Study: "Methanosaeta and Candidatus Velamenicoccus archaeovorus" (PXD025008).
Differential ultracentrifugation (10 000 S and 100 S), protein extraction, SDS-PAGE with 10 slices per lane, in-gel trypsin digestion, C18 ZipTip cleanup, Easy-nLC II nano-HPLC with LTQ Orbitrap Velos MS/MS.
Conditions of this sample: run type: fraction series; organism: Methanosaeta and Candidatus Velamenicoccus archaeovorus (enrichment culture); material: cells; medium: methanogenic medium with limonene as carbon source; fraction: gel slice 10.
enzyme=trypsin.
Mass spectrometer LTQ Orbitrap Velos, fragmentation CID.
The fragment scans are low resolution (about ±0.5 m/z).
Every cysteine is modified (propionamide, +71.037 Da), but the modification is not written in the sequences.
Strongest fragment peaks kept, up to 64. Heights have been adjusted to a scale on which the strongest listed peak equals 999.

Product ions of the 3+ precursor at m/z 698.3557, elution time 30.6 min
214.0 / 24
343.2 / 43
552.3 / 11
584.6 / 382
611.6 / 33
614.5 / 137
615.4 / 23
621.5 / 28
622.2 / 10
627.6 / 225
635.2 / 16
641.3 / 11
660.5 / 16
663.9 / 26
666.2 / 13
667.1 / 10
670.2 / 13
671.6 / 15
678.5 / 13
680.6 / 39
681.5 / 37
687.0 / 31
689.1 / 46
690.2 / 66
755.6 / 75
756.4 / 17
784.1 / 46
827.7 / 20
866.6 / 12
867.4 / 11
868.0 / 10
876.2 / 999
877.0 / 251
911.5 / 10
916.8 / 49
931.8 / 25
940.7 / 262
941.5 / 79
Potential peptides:
1. NVEPSGPGQPPVFSNSRPAR: fairly confident, 90%
Modified residues: none
Molecular formula: C90H141N29O29
Calculated mass: 2092.0450 Da
Explained intensity: 69%
Bonds covered: 5 of 19
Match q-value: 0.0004
Measured neutral mass: 2092.045 Da
Peak identities:
- y11^2, 614.5
- y14^2 +PGQ, 755.6
- y15^2 +G, 784.1
- y17^3 +PS, 584.6
- y18^2 +E, 940.7
- y18^3, 627.6
- b2 +NV, 214.0
- y17^2 or b17^2, 876.2